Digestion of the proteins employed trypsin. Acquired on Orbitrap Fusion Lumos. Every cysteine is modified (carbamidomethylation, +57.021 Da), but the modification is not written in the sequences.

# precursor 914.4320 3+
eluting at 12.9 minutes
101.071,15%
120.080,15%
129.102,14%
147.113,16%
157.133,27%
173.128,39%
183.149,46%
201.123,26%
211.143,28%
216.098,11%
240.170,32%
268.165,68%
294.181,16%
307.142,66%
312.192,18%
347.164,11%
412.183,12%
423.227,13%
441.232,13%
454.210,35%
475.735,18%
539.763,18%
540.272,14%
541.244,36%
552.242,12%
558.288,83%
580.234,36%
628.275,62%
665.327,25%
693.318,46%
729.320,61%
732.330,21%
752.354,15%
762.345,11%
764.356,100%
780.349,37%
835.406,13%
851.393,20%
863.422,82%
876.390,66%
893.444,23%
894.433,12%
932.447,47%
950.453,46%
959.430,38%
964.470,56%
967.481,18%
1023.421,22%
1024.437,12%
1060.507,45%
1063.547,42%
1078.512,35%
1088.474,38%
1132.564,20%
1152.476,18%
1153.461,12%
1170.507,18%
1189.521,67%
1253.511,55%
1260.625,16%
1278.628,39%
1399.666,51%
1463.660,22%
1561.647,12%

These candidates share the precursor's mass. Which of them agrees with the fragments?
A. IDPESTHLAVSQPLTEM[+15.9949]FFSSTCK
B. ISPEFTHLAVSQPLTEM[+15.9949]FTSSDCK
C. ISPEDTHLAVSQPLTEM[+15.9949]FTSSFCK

Option C. b and y ions that find a matching peak: 14 for A, 4 for B and 18 for C.

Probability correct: 0.99
Peak annotations: 101.071 [immonium Q]; 120.080 [immonium F]; 129.102 [y1-H2O]; 147.113 [y1]; 173.128 [a2]; 201.123 [b2]; 294.181 [internal PLT-H2O]; 307.142 [y2]; 312.192 [internal PLT]; 441.232 [internal PLTE]; 454.210 [y3]; 541.244 [y4]; 580.234 [internal PEDTH]; 628.275 [y5]; 693.318 [internal PEDTHL]; 729.320 [y6]; 732.330 [y12^2]; 752.354 [a7]; 762.345 [b7-H2O]; 780.349 [b7]; 876.390 [y7]; 893.444 [b8]; 959.430 [y8-CH4SO]; 964.470 [b9]; 1023.421 [y8]; 1063.547 [b10]; 1088.474 [y9-CH4SO]; 1132.564 [b11-H2O]; 1152.476 [y9]; 1189.521 [y10-CH4SO]; 1253.511 [y10]; 1260.625 [b12-H2O]; 1278.628 [b12]; 1463.660 [y12]